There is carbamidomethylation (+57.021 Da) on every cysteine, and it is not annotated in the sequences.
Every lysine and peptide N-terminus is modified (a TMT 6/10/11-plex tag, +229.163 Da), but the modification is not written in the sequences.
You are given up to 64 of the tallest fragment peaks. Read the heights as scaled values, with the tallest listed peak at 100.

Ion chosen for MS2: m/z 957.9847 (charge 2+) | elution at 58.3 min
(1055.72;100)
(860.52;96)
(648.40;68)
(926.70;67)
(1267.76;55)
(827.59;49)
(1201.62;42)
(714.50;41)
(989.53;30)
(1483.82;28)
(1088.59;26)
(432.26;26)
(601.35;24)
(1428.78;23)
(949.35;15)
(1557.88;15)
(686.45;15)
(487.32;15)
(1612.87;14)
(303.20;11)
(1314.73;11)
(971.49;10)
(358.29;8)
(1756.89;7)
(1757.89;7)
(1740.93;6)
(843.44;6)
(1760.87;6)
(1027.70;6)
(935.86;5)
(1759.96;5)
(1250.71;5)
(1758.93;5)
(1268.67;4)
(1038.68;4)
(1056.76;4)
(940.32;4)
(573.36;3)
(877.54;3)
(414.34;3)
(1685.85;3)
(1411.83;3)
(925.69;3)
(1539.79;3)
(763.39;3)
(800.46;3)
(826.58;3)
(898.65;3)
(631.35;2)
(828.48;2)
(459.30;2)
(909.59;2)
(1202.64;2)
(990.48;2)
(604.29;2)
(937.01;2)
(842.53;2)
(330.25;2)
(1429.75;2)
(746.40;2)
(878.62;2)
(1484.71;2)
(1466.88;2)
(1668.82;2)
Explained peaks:
y2 303.20
a1 330.25
b1 358.29
y3-H2O 414.34
y3 432.26
a2 459.30
b2 487.32
a3 573.36
b3 601.35
y5-NH3 631.35
y5 648.40
a4 686.45
b4 714.50
y6-NH3 746.40
y6 763.39
b5 827.59
b5 13C 828.48
y7-H2O 842.53
y7-NH3 843.44
y7 860.52
a6 898.65
b6-NH3 909.59
b6 926.70
parent-H2O^2 949.35
y8-H2O 971.49
y8 989.53
y8 13C 990.48
a7 1027.70
b7-NH3 1038.68
b7 1055.72
b7 13C 1056.76
y9 1088.59
y10 1201.62
y10 13C 1202.64
b9-NH3 1250.71
b9 1267.76
b9 13C 1268.67
y11 1314.73
y12-NH3 1411.83
y12 1428.78
y12 13C 1429.75
b11-NH3 1466.88
b11 1483.82
b11 13C 1484.71
y13-H2O 1539.79
y13 1557.88
b12 1612.87
b13 1740.93
Top hit: QENILVEPDTDEQR (0.99)
Mods: only the fixed ones | Elemental formula: C77[13C]4H132N21[15N]O31 | Bond coverage: 12 of 13 | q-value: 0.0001 | Order taken from the database: T10-D11

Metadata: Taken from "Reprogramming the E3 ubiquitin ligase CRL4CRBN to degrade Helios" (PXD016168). The sample originates from Homo sapiens. Enzyme used for proteolysis: trypsin. The mass spectrometer used was Orbitrap Fusion Lumos, with CID as the fragmentation method. MS2 resolution: low (0.5 m/z tolerance).